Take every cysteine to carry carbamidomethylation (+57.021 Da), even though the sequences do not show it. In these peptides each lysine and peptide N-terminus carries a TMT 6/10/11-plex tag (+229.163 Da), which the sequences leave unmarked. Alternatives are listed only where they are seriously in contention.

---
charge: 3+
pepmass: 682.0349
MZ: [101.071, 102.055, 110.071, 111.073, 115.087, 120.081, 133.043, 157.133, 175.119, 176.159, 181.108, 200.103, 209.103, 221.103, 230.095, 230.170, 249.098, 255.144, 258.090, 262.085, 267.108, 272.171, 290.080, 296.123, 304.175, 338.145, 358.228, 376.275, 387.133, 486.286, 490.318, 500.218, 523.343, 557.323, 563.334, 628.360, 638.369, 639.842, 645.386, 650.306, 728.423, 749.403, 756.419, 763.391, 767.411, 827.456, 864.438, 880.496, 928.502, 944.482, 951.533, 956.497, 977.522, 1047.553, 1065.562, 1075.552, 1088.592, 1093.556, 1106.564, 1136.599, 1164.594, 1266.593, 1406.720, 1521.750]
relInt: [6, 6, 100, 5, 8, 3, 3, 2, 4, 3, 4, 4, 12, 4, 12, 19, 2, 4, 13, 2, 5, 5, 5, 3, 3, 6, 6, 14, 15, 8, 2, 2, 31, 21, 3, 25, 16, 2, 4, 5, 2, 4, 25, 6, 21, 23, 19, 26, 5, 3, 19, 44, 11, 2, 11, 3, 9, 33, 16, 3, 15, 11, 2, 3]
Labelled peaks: 376.275 y1, 523.343 y2, 638.369 y3, 767.411 y4, 880.496 y5, 951.533 y6, 1088.592 y7, 358.228 b1, 486.286 b2, 557.323 b3, 628.360 b4, 756.419 b5, 827.456 b6, 956.497 b7, 1093.556 b8, 1164.594 b9, 1406.720 b11, 1521.750 b12, 749.403 y4-H2O, 1075.552 b8-H2O, 728.423 a5, 928.502 a7, 1065.562 a8, 1136.599 a9, 181.108 internal HA-CO, 200.103 internal QA, 209.103 internal HA, 249.098 internal EH-H2O, 267.108 internal EH, 338.145 internal AEH, 101.071 imm. Q, 102.055 imm. E, 110.071 imm. H, 120.081 imm. F, 230.170 tag ion, 111.073 imm. H 13C
Match: QQAAQAEHALEDFK
Estimated confidence: almost certain, 99%
Runners-up: none
Elemental formula: C84[13C]8H144N22[15N]2O28
Monoisotopic mass: 2043.0791 Da
Matched intensity: 76%
Cleavages seen: 13 of 13
From protein: Uncharacterized protein (NEMVEDRAFT_v1g135379, A7SWJ9)
Taxon: Nematostella vectensis
Residues whose order the peaks leave open: none

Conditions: The sample under study is from Nematostella vectensis. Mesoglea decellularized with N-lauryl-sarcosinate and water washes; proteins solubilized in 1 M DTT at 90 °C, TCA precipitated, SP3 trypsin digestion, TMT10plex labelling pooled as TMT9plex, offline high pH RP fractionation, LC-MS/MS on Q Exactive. Conditions of this sample: material: decellularized mesoglea (extracellular matrix). The proteins had been digested by trypsin. Instrument | Q Exactive.